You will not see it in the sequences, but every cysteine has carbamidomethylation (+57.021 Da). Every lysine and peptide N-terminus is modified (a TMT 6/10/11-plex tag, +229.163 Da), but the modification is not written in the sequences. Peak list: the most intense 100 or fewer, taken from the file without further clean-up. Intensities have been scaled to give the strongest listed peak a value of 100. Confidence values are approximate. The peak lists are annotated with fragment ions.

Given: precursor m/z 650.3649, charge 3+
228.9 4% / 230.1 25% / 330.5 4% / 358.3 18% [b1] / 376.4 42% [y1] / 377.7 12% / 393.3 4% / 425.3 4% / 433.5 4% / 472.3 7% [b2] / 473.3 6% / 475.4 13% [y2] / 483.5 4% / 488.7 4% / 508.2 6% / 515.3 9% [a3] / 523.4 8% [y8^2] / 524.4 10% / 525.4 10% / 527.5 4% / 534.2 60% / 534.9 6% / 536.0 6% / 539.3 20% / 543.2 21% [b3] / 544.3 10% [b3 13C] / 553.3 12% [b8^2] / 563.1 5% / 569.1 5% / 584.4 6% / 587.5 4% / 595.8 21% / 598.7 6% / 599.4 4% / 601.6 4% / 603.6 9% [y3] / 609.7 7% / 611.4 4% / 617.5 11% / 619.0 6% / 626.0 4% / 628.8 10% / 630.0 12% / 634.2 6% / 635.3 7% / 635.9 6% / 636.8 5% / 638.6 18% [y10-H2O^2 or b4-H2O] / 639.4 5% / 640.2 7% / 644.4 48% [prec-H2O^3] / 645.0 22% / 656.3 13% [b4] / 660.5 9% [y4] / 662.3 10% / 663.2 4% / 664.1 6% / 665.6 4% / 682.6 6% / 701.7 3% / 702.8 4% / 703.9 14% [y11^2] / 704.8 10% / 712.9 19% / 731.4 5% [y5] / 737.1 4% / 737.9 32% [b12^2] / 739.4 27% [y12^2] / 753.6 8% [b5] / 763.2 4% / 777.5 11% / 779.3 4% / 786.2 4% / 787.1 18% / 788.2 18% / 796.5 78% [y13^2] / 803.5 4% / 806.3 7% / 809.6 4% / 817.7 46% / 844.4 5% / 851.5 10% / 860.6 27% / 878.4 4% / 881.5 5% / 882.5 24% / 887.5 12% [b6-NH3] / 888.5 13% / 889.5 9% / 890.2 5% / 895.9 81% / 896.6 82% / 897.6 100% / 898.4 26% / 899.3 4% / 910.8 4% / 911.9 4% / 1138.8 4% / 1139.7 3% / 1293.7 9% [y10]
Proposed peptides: {"QNALPENSLAGQVK, carrying a sodium ion in place of a proton (+21.982 Da) at an undetermined site": "probable, 90%"}
Protein's organism: Mus musculus; Precursor neutral mass: 1948.073 Da

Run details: Organisms in this study: Homo sapiens and Mus musculus. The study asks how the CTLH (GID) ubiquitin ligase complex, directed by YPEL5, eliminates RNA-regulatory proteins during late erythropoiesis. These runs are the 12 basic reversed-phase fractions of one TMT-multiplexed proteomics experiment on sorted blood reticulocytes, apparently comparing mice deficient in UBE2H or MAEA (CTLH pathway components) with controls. Proteolysis was carried out with trypsin. Fragmentation technique: CID. Fragment tolerance: 0.5 m/z.